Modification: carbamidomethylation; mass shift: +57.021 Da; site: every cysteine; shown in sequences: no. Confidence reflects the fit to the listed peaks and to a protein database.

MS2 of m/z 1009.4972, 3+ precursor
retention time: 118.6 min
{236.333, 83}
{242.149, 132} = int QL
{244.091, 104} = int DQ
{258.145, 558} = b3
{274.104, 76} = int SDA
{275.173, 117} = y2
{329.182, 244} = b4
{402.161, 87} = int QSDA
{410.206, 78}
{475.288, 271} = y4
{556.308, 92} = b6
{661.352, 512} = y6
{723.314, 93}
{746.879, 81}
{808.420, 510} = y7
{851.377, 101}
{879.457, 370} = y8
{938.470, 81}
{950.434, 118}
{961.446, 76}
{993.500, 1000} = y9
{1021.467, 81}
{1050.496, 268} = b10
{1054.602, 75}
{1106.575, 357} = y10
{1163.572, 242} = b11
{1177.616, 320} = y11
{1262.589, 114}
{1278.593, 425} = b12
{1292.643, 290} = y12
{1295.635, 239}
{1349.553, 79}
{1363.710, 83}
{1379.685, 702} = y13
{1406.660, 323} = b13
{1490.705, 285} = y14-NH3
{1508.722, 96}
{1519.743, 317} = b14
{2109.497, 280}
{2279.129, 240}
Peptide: SGLAQVNQHDIDQLQSDAINAFGESLQK
Certainty: 99%
Also possible: none in contention
PTMs: none | Formula: C128H204N38O47 | Calculated monoisotopic mass: 3025.4741 Da | Matched intensity: 79% | Backbone bonds with an ion: 18 of 27 | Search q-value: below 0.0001 | Source protein: Nucleoporin 205 (Nup205, A0A8I5ZJ67) | Protein positions: 1987-2014 | Measured neutral mass: 3025.470 Da | Residues whose order the peaks leave open: S1-L3, Q5-V6, N7-D10, G23-E24, S25-L26, Q27-K28

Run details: Source species: Rattus norvegicus. The enzyme used for digestion was trypsin. The peptides were measured on Q Exactive.